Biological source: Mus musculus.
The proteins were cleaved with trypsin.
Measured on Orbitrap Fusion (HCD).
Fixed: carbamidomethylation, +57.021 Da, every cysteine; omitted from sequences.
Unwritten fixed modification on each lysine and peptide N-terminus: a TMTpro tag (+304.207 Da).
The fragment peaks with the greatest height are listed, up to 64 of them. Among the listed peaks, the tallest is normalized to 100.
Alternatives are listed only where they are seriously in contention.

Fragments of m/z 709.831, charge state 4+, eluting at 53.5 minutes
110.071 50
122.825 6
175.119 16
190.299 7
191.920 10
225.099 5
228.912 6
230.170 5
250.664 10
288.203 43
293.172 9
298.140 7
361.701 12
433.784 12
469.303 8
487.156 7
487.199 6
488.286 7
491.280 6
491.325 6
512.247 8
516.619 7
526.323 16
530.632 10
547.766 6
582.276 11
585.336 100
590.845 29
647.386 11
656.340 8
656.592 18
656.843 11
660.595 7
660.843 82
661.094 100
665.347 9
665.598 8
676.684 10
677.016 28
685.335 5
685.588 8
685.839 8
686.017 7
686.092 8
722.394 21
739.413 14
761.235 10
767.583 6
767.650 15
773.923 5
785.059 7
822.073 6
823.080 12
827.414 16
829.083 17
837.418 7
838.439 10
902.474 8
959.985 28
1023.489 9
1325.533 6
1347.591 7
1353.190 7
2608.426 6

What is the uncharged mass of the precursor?
2835.295 Da; that is (m/z − 1.00728) times 4.

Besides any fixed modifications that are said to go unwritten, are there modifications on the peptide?
Yes, the peptide carries phosphorylation on S7 and phosphorylation on S9.

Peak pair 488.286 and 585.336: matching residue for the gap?
The gap equals 97.050 and corresponds to proline (P), which has a residue mass of 97.053.

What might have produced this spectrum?
KEANELS(+79.97)DS(+79.97)AGEDHPAELR, probability 0.99

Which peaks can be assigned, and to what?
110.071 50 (imm H)
122.825 6 (?)
175.119 16 (y1)
190.299 7 (?)
191.920 10 (?)
225.099 5 (?)
228.912 6 (?)
230.170 5 (?)
250.664 10 (?)
288.203 43 (y2)
293.172 9 (y5²⁺)
298.140 7 (internal PAE)
361.701 12 (y6²⁺)
433.784 12 (b2²⁺)
469.303 8 (b3²⁺)
487.156 7 (?)
487.199 6 (?)
488.286 7 (y4)
491.280 6 (?)
491.325 6 (?)
512.247 8 (y9²⁺)
516.619 7 (?)
526.323 16 (b4²⁺)
530.632 10 (?)
547.766 6 (y10²⁺)
582.276 11 (y11-H3PO4²⁺)
585.336 100 (y5)
590.845 29 (b5²⁺)
647.386 11 (b6²⁺)
656.340 8 (?)
656.592 18 (?)
656.843 11 (?)
660.595 7 (?)
660.843 82 (?)
661.094 100 (?)
665.347 9 (?)
665.598 8 (?)
676.684 10 (?)
677.016 28 (?)
685.335 5 (precursor-H3PO4⁴⁺)
685.588 8 (precursor-H3PO4⁴⁺ isotope)
685.839 8 (precursor-H3PO4⁴⁺ 2nd isotope)
686.017 7 (?)
686.092 8 (precursor-H3PO4⁴⁺ 3rd isotope)
722.394 21 (y6)
739.413 14 (b8-H3PO4²⁺)
761.235 10 (?)
767.583 6 (?)
767.650 15 (?)
773.923 5 (?)
785.059 7 (?)
822.073 6 (?)
823.080 12 (?)
827.414 16 (?)
829.083 17 (?)
837.418 7 (y7)
838.439 10 (?)
902.474 8 (?)
959.985 28 (?)
1023.489 9 (y9)
1325.533 6 (?)
1347.591 7 (?)
1353.190 7 (?)
2608.426 6 (?)